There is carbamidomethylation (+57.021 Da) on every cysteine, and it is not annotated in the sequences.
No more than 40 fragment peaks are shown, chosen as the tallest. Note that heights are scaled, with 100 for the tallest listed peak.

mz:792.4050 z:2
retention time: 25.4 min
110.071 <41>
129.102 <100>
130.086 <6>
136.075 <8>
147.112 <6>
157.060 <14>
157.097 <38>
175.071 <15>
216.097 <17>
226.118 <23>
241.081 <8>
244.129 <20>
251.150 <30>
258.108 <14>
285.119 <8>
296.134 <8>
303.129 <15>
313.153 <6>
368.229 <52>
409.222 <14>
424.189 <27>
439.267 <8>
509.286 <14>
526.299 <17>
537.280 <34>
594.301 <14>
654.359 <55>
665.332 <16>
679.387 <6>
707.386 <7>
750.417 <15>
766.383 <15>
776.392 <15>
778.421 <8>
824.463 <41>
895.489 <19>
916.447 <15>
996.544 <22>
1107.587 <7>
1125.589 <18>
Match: GVSSQETAGIGASAHLV
Assignment confidence: 0.99
Alternatives: none found
Mods: none
Molecular formula: C66H110N20O25
Error: +0.2 ppm
Backbone bonds with an ion: 10 of 16
Protein: Nicotinamide phosphoribosyltransferase (NAMPT, P43490)
Protein positions: 197-213
Measured neutral mass: 1582.795 Da
Residues whose order the peaks leave open: G1-V2, S4-Q5, G9-I10, G11-A12, H15-V17
Marked peaks: y3 at 368.229, y4 at 439.267, y5 at 526.299, y7 at 654.359, y9 at 824.463, y10 at 895.489, y11 at 996.544, y12 at 1125.589, b2 at 157.097, b3 at 244.129, y12-H2O at 1107.587, b3-H2O at 226.118, b4-H2O at 313.153, a2 at 129.102, internal SS-H2O at 157.060, internal SS at 175.071, internal SQ at 216.097, internal HL at 251.150, internal QE at 258.108, internal SSQ-H2O at 285.119, internal SAH at 296.134, internal SSQ at 303.129, internal SAHL at 409.222, imm. H at 110.071

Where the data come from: Biological source: Homo sapiens. Sample details: material: lung tissue; clinical group: lung squamous cell carcinoma tumor; method: label-free LC-MS/MS, Q Exactive, basic reversed-phase fractionation; fraction: bRPLC fraction 08. Acquired with HCD fragmentation.